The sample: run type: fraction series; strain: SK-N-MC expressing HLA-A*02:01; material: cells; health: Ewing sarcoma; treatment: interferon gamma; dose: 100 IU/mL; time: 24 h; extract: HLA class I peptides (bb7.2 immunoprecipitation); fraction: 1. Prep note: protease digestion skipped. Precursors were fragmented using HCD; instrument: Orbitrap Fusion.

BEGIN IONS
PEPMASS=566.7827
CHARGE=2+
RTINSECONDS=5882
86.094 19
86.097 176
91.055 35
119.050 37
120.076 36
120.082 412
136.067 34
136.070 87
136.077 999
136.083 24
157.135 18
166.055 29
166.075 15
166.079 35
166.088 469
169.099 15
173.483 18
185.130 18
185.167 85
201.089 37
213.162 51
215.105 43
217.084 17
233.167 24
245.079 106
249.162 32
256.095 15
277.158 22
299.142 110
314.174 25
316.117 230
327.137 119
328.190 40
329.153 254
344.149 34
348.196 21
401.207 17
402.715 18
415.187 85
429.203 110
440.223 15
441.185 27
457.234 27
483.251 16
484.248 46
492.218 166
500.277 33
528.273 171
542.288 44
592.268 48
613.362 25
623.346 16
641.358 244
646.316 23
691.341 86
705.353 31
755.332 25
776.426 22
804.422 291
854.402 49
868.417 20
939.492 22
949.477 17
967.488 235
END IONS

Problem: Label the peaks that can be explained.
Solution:
y(1) 166.088
y(2) 329.153
y(3) 492.218
b(2) 213.162
b(3) 328.190
b(4) 457.234
b(5) 528.273
b(6) 641.358
b(7) 804.422
b(8) 967.488
b(6)-H2O 623.346
b(8)-H2O 949.477
a(2) 185.167
a(5) 500.277
a(6) 613.362
a(7) 776.426
a(8) 939.492
AI-CO internal 157.135
AI internal 185.130
EA internal 201.089
VD internal 215.105
DE-CO internal 217.084
DE internal 245.079
IY-CO internal 249.162
IY internal 277.158
YY-CO internal 299.142
EAI internal 314.174
DEA internal 316.117
YY internal 327.137
VDE internal 344.149
AIY internal 348.196
VDEA internal 415.187
DEAI internal 429.203
IYY internal 440.223
immonium L/I 86.097
immonium F 120.082
immonium Y 136.077

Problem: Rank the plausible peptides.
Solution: IVDEAIYYF (confidence 0.99)